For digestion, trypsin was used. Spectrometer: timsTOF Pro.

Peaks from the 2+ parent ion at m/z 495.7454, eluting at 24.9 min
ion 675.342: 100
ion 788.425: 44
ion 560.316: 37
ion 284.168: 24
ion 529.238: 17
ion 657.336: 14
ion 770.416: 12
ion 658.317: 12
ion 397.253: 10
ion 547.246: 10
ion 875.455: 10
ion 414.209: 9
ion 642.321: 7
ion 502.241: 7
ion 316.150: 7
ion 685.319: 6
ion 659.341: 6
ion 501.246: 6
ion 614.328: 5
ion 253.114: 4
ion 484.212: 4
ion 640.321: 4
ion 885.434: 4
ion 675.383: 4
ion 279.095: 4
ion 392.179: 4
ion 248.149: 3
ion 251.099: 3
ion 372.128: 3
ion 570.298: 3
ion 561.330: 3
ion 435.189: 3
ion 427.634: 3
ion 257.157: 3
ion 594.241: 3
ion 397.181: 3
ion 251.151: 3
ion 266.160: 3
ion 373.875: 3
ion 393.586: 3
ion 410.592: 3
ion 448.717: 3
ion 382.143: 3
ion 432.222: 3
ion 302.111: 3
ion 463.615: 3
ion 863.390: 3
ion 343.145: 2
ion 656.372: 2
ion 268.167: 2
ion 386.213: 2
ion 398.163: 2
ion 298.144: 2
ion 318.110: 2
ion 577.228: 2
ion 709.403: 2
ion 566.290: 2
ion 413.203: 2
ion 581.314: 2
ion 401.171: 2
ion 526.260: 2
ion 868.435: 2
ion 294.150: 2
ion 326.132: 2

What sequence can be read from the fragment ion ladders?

The neutral mass calculated from the precursor m/z 495.7454 and charge 2+ is 989.476 Da.

y series read C-terminus first; origin at water plus a proton (19.018):
y2 284.168: +265.150 = a gap, perhaps H + K
y3 397.253: +113.085 = L/I
y4 560.316: +163.063 = Y
y5 675.342: +115.026 = D
y6 788.425: +113.083 = L/I
y7 875.455: +87.030 = S
Remaining mass between the last y ion and MH+: 115.03 = D

The b series goes from the N-terminus, and its starting value is a proton (1.007):
b(n) 316.150: +315.143 = a gap, not read here
b(n) 594.241: +278.091 = a gap, perhaps D + Y, or F + M, or M + M(+15.99)
From the end of the b ladder to the whole peptide (MH+, less water): 378.23 = a gap, not read here

Combined: DSLDYL[gap 265.150]. These steps give only the mass of each gap. Each L may be isoleucine.

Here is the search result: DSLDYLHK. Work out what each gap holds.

265.150 = HK (calculated 265.154)
Calculated mass 989.482 Da; observed 989.476 Da.

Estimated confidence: 0.99
Fragment assignments:
251.099,int(DY-CO)
266.160,y2-H2O
279.095,int(DY)
284.168,y2
316.150,b3
392.179,int(LDY)
397.253,y3
414.209,int(YLH)
529.238,int(DYLH)
560.316,y4
594.241,b5
657.336,y5-H2O
658.317,y5-NH3
675.342,y5
770.416,y6-H2O
788.425,y6
875.455,y7